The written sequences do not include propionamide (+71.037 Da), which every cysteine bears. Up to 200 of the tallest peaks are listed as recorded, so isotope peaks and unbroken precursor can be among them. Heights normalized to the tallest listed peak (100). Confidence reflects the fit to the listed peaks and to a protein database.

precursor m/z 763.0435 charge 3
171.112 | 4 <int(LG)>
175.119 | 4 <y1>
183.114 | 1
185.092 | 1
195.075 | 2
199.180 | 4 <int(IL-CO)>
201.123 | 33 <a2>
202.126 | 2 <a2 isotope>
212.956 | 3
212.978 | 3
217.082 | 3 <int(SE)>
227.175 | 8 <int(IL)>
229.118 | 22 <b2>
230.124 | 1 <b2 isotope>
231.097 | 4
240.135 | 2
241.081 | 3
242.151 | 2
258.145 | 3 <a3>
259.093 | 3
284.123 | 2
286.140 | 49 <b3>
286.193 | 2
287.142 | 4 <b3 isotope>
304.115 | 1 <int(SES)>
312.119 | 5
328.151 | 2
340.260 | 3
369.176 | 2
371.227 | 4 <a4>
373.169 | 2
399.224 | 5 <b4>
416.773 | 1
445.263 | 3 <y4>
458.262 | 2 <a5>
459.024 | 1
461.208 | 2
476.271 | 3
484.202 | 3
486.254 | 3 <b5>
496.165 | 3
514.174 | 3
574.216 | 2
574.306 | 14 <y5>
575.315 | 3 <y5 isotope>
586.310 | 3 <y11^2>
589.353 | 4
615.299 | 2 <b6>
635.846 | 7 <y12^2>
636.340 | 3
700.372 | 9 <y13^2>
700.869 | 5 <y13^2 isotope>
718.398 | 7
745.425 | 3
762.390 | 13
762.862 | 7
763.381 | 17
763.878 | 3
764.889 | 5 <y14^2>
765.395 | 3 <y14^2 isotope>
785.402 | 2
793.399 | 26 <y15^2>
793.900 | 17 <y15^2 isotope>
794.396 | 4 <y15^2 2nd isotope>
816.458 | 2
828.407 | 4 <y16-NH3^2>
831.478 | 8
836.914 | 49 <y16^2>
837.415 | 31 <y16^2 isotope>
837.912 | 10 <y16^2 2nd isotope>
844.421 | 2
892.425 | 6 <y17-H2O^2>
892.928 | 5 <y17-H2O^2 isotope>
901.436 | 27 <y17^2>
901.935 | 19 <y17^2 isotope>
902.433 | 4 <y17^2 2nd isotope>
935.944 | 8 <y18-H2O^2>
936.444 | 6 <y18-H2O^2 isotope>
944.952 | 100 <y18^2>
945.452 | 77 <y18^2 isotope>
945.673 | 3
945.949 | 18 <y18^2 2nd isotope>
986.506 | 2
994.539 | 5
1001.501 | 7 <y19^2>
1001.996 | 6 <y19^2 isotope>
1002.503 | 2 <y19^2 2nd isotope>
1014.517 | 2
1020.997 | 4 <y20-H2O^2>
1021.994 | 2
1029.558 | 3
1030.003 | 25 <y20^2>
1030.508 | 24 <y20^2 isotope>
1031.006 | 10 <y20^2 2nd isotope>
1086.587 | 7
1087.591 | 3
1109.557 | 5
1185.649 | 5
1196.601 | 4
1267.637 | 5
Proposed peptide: DLGLSESGEEVNAAILDEGGRR (firm, 99%)
PTMs: none
Elemental formula: C93H155N29O38
Monoisotopic mass: 2286.1088 Da
Bond coverage: 13 of 21
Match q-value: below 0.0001
From protein: Protein disulfide-isomerase A4 (PDIA4, Q29RV1)
Residues: 462-483
Species: Bos taurus
Measured neutral mass: 2286.109 Da
Order not fixed by the main ion series: D1-L2, N12-D17, G19-R21
Another precursor seems to contribute: EEASDYLELDTIK (2+), giving b2 (259.093), y4 (476.271), y5 (589.353), y6 (718.398), y7 (831.478), y8 (994.539), y10 (1196.601), y11 (1267.637)

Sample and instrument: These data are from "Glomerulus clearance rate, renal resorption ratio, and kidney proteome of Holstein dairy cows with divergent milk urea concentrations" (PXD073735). This sample is of Bos taurus origin. Sample conditions: strain: German Holstein; material: kidney cortex and medulla; medium: total mixed ration, 15% crude protein. Enzyme used for proteolysis: trypsin. MS used: Q Exactive HF.